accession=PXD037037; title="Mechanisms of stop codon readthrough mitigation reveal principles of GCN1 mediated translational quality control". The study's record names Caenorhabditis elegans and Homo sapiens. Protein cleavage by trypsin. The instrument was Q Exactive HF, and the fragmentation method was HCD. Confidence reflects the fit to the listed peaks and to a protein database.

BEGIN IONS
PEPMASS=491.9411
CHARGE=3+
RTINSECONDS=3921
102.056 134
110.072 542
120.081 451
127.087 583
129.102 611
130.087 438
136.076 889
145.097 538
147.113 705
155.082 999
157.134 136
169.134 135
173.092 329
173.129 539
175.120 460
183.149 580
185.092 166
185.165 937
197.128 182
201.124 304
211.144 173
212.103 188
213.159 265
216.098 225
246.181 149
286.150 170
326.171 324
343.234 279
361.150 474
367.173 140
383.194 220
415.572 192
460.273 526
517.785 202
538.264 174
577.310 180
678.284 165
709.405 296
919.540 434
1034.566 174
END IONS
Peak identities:
110.07	imm H
129.10	y1-H2O
130.09	y1-NH3
145.10	a2
147.11	y1
155.08	b2-H2O
173.09	b2
212.10	b3-H2O
246.18	y2
326.17	internal-PID
343.23	y3
367.17	internal-THQ
383.19	internal-GPID
415.57	y11^3
460.27	y8^2
517.79	y9^2
577.31	internal-PITHQ
709.41	y6
919.54	y8
1034.57	y9
Proposed sequence: ATGPIDPITHQPVK, probability 99%
Elemental formula: C66H108N18O20; Monoisotopic mass: 1472.7987 Da; Mass error: +1.9 ppm; Bonds covered: 8 of 13; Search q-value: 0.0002